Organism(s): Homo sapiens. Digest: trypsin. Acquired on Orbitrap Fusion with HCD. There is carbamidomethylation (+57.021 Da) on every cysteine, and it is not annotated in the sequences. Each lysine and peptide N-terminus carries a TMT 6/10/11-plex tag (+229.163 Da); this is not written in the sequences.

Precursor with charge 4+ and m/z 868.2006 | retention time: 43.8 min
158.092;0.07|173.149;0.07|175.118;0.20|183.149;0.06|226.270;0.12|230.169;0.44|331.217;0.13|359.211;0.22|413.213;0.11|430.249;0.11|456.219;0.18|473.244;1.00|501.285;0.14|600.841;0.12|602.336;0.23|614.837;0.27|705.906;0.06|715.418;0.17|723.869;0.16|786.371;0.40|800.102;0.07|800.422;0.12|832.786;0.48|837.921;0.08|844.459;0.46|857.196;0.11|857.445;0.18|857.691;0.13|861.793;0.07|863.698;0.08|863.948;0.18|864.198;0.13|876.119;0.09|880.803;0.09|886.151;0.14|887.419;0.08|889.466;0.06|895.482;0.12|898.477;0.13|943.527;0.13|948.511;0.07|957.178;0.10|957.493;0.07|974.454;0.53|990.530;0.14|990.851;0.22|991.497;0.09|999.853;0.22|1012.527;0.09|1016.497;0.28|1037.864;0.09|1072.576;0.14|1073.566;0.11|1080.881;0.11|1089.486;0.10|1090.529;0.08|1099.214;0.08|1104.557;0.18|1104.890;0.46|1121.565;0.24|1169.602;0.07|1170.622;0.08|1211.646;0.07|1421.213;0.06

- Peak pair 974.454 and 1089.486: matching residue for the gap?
  Observed difference: 115.032. Matching residue: asparagine (N) with deamidation. Residue mass: 115.027.

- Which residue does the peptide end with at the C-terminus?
  Arginine (R)

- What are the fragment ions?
  175.12 (y1); 473.24 (y5); 786.37 (y8); 887.42 (y9); 974.45 (y10); 1089.49 (y11); 723.87 (y12²⁺); 837.92 (y14²⁺); 1016.50 (y17²⁺); 1121.57 (y19²⁺); 876.12 (y22³⁺); 1037.86 (y27³⁺); 359.21 (b1); 430.25 (b2); 501.29 (b3); 602.34 (b4); 715.42 (b5); 844.46 (b6); 943.53 (b7); 1072.58 (b8); 614.84 (b9²⁺); 898.48 (b14²⁺); 1012.53 (b16²⁺); 832.79 (b18³⁺); 861.79 (b19³⁺); 895.48 (b20³⁺); 999.85 (b23³⁺); 1099.21 (b27³⁺); 158.09 (y1-NH3); 456.22 (y5-NH3); 1211.65 (b9-NH3); 889.47 (b14-H2O²⁺); 331.22 (a1); 863.70 (p-H2O⁴⁺); 863.95 (p-NH3⁴⁺); 230.17 (whole tag); 864.20 (p-NH3⁴⁺ iso1)

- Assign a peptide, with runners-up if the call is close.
  EAATLEVERPLPMEVEKN[Deamidated]STPSEPGSGR (prob. 0.99)

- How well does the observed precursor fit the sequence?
  m/z calculated: 868.2026. Resulting error: -2.3 ppm.

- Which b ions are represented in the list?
  b1, b2, b3, b4, b5, b6, b7, b8, b9, b14, b16, b18, b19, b20, b23 and b27.

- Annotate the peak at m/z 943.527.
  m/z 943.527 is labelled b7, which refers to the first 7 residues (EAATLEV), charge 1+.